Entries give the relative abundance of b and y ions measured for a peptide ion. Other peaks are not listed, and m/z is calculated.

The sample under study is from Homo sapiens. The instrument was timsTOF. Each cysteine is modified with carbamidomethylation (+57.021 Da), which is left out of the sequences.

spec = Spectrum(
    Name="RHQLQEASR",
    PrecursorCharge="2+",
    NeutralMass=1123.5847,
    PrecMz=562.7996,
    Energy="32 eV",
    mass_to_charge=np.array([968.491, 950.480, 863.448, 831.432, 792.411, 703.373, 663.369, 590.289, 422.226]),
    rel_int=np.array([81, 60, 79, 96, 100, 87, 73, 58, 82]),
    ion=["y_8", "b_8", "b_7", "y_7", "b_6", "y_6", "b_5", "y_5", "b_3"]
)

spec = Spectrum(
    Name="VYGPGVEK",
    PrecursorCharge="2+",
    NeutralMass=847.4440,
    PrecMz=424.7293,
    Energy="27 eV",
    mass_to_charge=np.array([749.383, 586.320, 573.303, 529.298, 474.235, 432.245, 276.155]),
    rel_int=np.array([86, 100, 51, 59, 63, 80, 65]),
    ion=["y_7", "y_6", "b_6", "y_5", "b_5", "y_4", "y_2"]
)

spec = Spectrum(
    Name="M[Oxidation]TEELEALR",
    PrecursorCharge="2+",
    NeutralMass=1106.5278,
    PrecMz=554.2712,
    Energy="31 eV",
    mass_to_charge=np.array([960.500, 859.452, 730.409, 601.367, 507.176, 488.283]),
    rel_int=np.array([72, 65, 65, 58, 68, 100]),
    ion=["y_8", "y_7", "y_6", "y_5", "b_4", "y_4"]
)

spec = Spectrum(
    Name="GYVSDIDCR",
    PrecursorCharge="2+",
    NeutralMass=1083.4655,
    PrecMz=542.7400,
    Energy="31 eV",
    mass_to_charge=np.array([864.388, 765.320, 678.288, 563.261, 522.219, 450.177, 407.193, 335.150, 320.160, 221.092]),
    rel_int=np.array([19, 100, 17, 41, 19, 26, 27, 38, 31, 23]),
    ion=["y_7", "y_6", "y_5", "y_4", "b_5", "y_3", "b_4", "y_2", "b_3", "b_2"]
)

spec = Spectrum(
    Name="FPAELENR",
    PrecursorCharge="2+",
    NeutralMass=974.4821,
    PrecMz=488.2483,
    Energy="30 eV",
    mass_to_charge=np.array([828.421, 731.368, 660.331, 531.289, 418.204, 289.162]),
    rel_int=np.array([42, 38, 88, 70, 100, 55]),
    ion=["y_7", "y_6", "y_5", "y_4", "y_3", "y_2"]
)

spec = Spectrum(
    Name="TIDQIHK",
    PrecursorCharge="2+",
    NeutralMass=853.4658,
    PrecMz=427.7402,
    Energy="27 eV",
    mass_to_charge=np.array([753.425, 708.367, 640.341, 525.314, 458.225, 397.256, 330.166, 284.172]),
    rel_int=np.array([16, 15, 100, 14, 15, 21, 5, 37]),
    ion=["y_6", "b_6", "y_5", "y_4", "b_4", "y_3", "b_3", "y_2"]
)

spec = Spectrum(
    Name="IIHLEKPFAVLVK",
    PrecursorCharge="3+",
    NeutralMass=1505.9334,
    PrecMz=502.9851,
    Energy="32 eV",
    mass_to_charge=np.array([1030.630, 773.492, 676.439, 640.890, 606.361, 574.845, 529.371, 477.318, 387.250, 364.234]),
    rel_int=np.array([49, 53, 9, 56, 100, 71, 77, 50, 36, 84]),
    ion=["y_9", "y_7", "y_6", "y_11++", "b_5", "b_10++", "y_5", "b_4", "y_7++", "b_3"]
)

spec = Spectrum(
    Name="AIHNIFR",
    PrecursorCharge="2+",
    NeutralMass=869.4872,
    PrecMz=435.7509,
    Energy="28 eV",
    mass_to_charge=np.array([799.457, 686.373, 549.314, 436.230, 435.271, 322.187]),
    rel_int=np.array([13, 100, 50, 34, 56, 43]),
    ion=["y_6", "y_5", "y_4", "b_4", "y_3", "y_2"]
)

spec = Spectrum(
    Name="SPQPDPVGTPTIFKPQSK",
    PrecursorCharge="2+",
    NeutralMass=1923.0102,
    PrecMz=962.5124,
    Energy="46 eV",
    mass_to_charge=np.array([1337.674, 1203.673, 1045.604, 879.421, 734.420, 721.352, 587.351, 525.230, 459.256]),
    rel_int=np.array([31, 53, 83, 19, 31, 49, 31, 100, 100]),
    ion=["b_13", "y_11", "y_9", "b_9", "y_6", "b_7", "y_5", "b_5", "y_4"]
)

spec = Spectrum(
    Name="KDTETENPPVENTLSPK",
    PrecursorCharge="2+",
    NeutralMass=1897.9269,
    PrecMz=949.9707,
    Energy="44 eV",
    mass_to_charge=np.array([1195.632, 1081.589, 818.353, 704.310, 659.372]),
    rel_int=np.array([100, 66, 77, 31, 80]),
    ion=["y_11", "y_10", "b_7", "b_6", "y_6"]
)

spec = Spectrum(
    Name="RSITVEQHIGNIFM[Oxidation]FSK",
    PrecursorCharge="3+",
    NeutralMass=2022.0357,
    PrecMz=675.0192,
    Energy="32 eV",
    mass_to_charge=np.array([1209.609, 1072.550, 959.466, 951.501, 814.442, 675.317, 561.307, 476.254]),
    rel_int=np.array([27, 42, 64, 26, 90, 85, 84, 100]),
    ion=["y_10", "y_9", "y_8", "b_8", "b_7", "y_5", "b_10++", "b_8++"]
)

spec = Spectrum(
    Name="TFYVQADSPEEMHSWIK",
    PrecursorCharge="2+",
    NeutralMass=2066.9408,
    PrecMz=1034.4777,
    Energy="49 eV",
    mass_to_charge=np.array([930.450, 801.408, 710.351, 670.367, 639.314, 533.308, 511.255, 446.276, 412.187]),
    rel_int=np.array([78, 80, 78, 75, 76, 43, 100, 68, 56]),
    ion=["y_7", "y_6", "b_6", "y_5", "b_5", "y_4", "b_4", "y_3", "b_3"]
)

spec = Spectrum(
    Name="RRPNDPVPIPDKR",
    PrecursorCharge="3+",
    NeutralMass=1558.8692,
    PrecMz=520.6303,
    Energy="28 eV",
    mass_to_charge=np.array([921.552, 725.430, 639.332, 629.339, 515.294, 418.230, 320.170, 303.214]),
    rel_int=np.array([25, 10, 10, 29, 40, 30, 55, 100]),
    ion=["y_8", "y_6", "b_5", "b_11++", "y_4", "b_7++", "b_5++", "y_2"]
)